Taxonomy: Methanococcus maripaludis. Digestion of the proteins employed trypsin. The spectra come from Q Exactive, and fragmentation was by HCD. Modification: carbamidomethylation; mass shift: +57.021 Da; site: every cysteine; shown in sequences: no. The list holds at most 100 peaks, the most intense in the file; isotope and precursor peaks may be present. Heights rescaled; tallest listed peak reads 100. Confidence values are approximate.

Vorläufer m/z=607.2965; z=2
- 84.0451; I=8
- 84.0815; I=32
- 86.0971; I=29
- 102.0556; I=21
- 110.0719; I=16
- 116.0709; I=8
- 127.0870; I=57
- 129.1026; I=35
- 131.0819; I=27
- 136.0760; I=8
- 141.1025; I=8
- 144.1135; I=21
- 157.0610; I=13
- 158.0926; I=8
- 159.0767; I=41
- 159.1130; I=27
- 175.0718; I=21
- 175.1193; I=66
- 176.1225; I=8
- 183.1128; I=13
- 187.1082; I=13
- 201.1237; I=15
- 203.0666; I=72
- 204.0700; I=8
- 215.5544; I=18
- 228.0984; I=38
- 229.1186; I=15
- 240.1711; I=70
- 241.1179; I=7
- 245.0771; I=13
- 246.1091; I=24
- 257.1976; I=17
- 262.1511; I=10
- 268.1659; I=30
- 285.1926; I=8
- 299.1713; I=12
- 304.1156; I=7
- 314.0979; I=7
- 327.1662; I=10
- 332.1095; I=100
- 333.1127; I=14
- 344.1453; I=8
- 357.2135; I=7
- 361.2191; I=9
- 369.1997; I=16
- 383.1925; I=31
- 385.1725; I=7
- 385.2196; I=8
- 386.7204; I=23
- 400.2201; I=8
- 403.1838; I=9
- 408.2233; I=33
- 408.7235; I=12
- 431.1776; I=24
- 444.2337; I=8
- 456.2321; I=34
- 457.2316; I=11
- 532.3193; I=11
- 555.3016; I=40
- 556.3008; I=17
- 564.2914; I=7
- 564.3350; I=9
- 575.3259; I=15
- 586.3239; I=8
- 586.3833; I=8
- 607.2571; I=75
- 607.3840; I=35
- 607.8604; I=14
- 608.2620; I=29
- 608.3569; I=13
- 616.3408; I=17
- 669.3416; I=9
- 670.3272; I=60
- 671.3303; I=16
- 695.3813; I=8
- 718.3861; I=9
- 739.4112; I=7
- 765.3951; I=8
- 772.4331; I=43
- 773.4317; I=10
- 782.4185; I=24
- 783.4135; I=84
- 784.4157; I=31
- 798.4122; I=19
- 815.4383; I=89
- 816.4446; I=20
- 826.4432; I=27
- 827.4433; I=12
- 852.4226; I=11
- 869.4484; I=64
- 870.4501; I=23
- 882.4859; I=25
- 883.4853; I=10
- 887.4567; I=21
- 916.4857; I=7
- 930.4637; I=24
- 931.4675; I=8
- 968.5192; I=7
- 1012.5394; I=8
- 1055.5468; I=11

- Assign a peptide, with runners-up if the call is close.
  SDEVLN[Deamidated]VSGHR
Confidence in the match: 99%

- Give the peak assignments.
  imm E-H2O 84.0451
imm L/I 86.0971
imm E 102.0556
imm H 110.0719
y1-NH3 158.0926
a2 175.0718
y1 175.1193
y1 isotope 176.1225
b2 203.0666
b2 isotope 204.0700
a3 304.1156
b3-H2O 314.0979
b3 332.1095
b3 isotope 333.1127
int(DEV) 344.1453
y3 369.1997
a4 403.1838
b4 431.1776
y4 456.2321
int(DEVL) 457.2316
y5 555.3016
y5 isotope 556.3008
y6 670.3272
y6 isotope 671.3303
y7-H2O 765.3951
y7 783.4135
y7 isotope 784.4157
y8 882.4859
y8 isotope 883.4853

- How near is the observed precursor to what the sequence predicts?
  Calculated m/z: 607.2940; error: +4.1 ppm.